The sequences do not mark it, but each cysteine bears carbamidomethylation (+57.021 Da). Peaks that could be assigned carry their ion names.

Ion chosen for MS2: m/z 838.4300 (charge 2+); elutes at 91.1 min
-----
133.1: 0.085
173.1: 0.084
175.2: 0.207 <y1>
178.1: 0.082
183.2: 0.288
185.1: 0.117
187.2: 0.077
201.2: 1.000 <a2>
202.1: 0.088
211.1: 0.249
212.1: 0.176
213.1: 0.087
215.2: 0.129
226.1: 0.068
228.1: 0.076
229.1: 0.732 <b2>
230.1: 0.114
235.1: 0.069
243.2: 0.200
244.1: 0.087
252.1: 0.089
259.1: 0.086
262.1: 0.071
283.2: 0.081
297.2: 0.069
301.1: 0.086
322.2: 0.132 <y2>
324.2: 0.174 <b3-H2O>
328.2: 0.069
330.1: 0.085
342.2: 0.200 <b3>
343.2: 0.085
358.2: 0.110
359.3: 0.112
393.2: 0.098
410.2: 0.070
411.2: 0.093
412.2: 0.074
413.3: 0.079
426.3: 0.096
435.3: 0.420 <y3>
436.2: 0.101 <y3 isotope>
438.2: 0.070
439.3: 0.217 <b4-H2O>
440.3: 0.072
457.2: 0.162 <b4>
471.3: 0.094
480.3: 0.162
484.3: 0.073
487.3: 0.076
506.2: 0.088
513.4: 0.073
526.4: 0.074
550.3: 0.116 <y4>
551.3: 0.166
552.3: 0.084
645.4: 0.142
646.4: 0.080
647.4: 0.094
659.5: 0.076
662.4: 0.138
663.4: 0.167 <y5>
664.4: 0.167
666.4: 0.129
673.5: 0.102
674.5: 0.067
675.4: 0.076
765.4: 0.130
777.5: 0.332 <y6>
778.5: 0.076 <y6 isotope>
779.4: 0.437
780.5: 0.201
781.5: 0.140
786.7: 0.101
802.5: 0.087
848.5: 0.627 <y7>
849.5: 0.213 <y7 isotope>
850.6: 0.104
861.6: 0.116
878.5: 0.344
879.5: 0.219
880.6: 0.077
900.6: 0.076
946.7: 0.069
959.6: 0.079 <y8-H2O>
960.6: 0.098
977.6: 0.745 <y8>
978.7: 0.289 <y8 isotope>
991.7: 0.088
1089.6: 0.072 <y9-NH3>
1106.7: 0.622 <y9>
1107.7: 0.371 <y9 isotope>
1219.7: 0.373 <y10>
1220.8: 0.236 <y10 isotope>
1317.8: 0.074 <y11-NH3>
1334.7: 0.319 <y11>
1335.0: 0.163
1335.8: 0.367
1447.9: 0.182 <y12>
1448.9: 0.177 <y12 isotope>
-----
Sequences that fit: {"EVLDLEEANLDLFR": 0.99}
Calculated monoisotopic mass: 1674.8465 Da; Precursor mass error: -0.6 ppm; Intensity explained: 50%; Backbone bonds with an ion: 12 of 13; Neutral mass: 1674.845 Da; Order not shown by the fragments: E1-V2

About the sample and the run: The peptides result from digestion with trypsin. These are HCD spectra. Fragment masses are of low resolution, good to about 0.5 m/z.